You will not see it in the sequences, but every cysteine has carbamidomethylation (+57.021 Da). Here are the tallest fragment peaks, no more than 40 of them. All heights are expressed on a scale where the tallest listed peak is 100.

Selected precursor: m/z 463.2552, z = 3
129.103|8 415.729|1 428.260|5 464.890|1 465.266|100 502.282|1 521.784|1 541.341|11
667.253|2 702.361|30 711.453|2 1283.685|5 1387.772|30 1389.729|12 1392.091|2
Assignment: NGNVEATKVGALSK
How sure: 60%
Competing matches: -
Peak annotations: y1-18 129.103

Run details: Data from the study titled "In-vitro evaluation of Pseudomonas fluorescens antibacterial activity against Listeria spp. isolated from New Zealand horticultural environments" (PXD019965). The biological material was derived from Pseudomonas fluorescens. Proteolysis: trypsin. Spectra were acquired on TripleTOF 6600.